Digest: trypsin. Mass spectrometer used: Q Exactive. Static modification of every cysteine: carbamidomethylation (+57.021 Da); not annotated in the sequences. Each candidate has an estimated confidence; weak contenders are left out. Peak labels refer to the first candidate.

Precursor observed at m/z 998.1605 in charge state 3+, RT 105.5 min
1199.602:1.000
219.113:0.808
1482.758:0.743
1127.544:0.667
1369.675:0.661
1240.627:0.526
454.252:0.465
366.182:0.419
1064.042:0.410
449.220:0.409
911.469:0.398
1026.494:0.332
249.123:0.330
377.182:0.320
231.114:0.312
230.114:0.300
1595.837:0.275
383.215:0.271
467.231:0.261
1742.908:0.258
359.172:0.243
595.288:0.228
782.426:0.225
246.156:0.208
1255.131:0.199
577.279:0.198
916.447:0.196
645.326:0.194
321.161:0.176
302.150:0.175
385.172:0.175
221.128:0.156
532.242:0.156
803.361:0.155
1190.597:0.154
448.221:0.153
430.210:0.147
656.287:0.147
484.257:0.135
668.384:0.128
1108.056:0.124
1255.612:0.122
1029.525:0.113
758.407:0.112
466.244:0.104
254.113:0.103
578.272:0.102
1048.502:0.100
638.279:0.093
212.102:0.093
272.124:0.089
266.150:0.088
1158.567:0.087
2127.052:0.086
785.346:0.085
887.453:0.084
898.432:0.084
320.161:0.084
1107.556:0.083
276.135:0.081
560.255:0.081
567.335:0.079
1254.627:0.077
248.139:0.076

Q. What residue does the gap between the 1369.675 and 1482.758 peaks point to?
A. Gap of 113.083 observed, consistent with residue mass 113.084 for leucine or isoleucine (L/I).

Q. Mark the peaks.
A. y2 246.156, y3 383.215, y4 454.252, y5 567.335, y6 668.384, y7 782.426, y8 911.469, y9 1026.494, y10 1127.544, y11 1240.627, y12 1369.675, y13 1482.758, y14 1595.837, y15 1742.908, y19(2+) 1064.042, y20(2+) 1107.556, y22(2+) 1199.602, b2 219.113, b3 366.182, b4 467.231, b5 595.288, y22-18(2+) 1190.597, y23-18(2+) 1254.627, b4-18 449.220, b5-18 577.279, int. TQ-18 212.102, int. FT-28 221.128, int. TQ 230.114, int. FT-18 231.114, int. FT 249.123, int. PSS-18 254.113, int. PSS 272.124, int. AFT-18 302.150, int. AFT 320.161, int. FTQ-18 359.172, int. FTQ 377.182, int. PGTE 385.172, int. AFTQ 448.221, int. PGTEF 532.242, int. PGTEFI 645.326, y20(2+) isotope 1108.056, y23-18(2+) isotope 1255.131

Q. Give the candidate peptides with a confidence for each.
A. FAFTQPSSPGTEFIIELTDENTIAHAR (firm)

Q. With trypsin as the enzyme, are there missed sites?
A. None present.

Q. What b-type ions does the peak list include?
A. b2, b3, b4 and b5.

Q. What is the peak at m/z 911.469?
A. The signal at m/z 911.469 corresponds to y8, namely the last 8 residues (ENTIAHAR), charge 1+.